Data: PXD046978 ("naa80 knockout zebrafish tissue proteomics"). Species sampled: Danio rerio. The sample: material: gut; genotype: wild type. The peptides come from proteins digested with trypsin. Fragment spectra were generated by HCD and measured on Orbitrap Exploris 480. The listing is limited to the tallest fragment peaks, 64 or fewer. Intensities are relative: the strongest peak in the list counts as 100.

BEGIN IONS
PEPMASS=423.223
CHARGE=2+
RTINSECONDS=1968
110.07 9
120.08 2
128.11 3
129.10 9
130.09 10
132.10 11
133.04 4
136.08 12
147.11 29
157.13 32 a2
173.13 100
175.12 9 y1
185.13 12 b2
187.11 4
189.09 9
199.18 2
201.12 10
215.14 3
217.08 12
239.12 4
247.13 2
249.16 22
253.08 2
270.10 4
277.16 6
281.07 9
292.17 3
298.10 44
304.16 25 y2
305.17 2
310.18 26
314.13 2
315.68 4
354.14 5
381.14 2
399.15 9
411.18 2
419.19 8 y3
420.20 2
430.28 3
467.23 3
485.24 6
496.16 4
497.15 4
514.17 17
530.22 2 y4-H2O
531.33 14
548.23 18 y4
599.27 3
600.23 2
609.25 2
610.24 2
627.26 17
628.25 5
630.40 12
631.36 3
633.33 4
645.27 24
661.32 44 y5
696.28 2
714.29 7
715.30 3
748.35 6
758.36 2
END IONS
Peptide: ALLEDER
ID confidence: 0.98
Theoretical neutral mass: 844.4290 Da
Explained intensity: 22%
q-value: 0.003
Protein match: Moesin a (msna, Q66I42)
Position in protein: 321-327
Residues whose order the peaks leave open: A1-L2